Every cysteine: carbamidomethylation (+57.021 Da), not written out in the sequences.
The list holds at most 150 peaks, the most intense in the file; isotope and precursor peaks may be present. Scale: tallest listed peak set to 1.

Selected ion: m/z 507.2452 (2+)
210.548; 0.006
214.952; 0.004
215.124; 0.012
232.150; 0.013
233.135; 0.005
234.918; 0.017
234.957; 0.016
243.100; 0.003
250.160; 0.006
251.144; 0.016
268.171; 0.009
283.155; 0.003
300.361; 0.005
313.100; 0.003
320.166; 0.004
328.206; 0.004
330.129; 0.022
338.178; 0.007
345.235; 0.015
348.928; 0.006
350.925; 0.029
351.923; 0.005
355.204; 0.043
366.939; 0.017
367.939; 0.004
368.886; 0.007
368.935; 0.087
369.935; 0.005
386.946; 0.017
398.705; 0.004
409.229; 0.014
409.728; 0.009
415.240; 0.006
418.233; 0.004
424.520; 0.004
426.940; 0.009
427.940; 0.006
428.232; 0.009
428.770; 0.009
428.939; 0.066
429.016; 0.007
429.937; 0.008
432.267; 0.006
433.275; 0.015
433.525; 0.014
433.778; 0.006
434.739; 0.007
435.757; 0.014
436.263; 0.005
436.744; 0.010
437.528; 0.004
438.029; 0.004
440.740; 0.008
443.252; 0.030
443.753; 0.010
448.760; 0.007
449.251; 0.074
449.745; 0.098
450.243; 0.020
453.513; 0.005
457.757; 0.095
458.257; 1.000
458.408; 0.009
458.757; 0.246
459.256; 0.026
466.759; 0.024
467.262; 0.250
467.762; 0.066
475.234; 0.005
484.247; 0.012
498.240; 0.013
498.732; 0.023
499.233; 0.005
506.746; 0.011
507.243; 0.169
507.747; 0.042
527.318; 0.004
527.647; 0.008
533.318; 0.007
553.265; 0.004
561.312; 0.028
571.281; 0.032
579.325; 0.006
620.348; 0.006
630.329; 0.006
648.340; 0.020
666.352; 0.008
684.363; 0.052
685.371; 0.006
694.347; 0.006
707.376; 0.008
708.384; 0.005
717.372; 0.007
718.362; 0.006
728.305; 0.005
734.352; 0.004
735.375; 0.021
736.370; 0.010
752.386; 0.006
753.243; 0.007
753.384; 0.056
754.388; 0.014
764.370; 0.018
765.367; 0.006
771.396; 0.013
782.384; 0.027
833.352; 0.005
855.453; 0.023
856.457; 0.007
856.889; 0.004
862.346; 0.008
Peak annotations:
- y2, 268.171
- y3, 355.204
- y4, 484.247
- y5, 571.281
- y6, 684.363
- b2, 330.129
- b7, 833.352
- y2-18, 250.160
- y2-17, 251.144
- y3-17, 338.178
- y5-18, 553.265
- y6-18, 666.352
- y7-98, 753.384
- b2-98, 232.150
- b2-17, 313.100
- b3-98, 345.235
- b4-98, 432.267
- b5-98, 561.312
- b6-98, 648.340
- b6-18, 728.305
- b7-98, 735.375
- prec-98(2+), 458.257
- prec-18(2+), 498.240
- prec-17(2+), 498.732
- prec(2+), 507.243
- prec-98(2+) 13C, 458.757
- prec-98(2+) 13C2, 459.256
- prec-17(2+) 13C, 499.233
- prec(2+) 13C, 507.747
- y6 13C, 685.371
- y7-98 13C, 754.388
Candidate: R[Label:13C(6)]S[Phospho]ISESSR[Label:13C(6)]
Confidence in the match: 99%
Could also be: none in contention
Monoisotopic mass: 1012.4741 Da; Bonds covered: 6 of 7; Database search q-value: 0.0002; Order not fixed by the main ion series: R1-S2

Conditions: Sample: Homo sapiens. Recorded for this sample: strain: Jurkat (CD22BBz CAR clone) co-incubated with NALM6; material: cells; time: 15 min co-incubation; extract: phosphopeptides (TiO2 and Fe-NTA enrichment); fraction: high pH fraction 11. The peptides result from digestion with trypsin. The measurements used Q Exactive HF-X as the mass spectrometer and HCD for fragmentation.